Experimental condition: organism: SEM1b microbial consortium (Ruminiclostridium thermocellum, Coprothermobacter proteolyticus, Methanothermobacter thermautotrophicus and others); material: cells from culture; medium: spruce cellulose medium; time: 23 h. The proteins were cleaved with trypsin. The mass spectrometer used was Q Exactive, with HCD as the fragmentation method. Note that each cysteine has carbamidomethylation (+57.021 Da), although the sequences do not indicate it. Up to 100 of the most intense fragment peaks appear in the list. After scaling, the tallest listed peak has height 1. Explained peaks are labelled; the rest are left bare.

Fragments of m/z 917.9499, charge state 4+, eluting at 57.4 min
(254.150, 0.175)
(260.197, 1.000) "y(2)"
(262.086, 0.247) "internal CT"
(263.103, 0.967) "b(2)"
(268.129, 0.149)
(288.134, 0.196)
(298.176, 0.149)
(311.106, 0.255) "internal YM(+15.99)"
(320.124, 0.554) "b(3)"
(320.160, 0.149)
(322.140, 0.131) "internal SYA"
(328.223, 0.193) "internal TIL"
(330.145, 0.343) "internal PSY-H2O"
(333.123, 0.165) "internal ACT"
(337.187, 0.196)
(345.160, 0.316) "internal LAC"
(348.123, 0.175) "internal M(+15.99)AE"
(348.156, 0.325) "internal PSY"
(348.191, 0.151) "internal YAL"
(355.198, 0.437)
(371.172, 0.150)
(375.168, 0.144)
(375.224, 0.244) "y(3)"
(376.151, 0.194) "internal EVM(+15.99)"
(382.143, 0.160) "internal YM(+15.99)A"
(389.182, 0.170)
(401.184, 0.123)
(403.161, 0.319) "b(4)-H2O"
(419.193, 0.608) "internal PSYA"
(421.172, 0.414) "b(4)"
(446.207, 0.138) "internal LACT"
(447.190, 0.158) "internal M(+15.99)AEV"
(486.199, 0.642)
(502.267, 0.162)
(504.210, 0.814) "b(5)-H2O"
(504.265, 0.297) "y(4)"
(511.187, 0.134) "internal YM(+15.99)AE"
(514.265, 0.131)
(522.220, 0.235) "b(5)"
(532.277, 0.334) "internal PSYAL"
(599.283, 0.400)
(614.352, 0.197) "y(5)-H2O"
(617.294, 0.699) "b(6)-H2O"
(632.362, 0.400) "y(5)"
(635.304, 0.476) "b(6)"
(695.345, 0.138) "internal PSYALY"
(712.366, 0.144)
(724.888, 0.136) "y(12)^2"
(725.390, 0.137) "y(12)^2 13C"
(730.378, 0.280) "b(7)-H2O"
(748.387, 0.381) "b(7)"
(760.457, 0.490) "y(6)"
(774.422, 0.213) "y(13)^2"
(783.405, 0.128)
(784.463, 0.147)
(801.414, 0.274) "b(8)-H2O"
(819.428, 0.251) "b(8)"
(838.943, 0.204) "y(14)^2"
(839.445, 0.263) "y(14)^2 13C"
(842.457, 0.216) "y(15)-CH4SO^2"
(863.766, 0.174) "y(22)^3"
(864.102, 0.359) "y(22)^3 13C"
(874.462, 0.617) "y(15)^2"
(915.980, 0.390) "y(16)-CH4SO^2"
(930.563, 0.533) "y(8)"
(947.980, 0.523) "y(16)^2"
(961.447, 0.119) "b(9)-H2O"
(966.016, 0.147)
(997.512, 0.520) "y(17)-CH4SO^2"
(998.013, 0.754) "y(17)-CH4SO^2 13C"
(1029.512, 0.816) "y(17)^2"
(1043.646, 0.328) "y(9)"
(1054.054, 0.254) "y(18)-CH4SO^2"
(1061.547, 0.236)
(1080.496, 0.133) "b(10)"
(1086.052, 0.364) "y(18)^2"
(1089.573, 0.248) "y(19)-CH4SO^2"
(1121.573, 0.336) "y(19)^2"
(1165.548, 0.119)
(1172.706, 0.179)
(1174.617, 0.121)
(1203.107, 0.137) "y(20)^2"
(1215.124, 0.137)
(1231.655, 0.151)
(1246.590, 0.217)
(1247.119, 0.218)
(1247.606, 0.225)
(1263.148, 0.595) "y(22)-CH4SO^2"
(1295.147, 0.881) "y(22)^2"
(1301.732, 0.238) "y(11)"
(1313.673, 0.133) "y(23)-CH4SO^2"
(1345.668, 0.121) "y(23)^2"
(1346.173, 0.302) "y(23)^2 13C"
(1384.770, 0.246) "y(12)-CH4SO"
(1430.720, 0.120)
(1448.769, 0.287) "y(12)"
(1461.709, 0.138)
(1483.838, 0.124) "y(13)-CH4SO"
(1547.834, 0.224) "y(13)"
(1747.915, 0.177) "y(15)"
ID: DFGTTILACTPSYALYM(+15.99)AEVM(+15.99)EELGIKKEDLK (0.99)
Mods: oxidation on M17 and oxidation on M21
Error: -0.2 ppm
Species: Acetivibrio thermocellus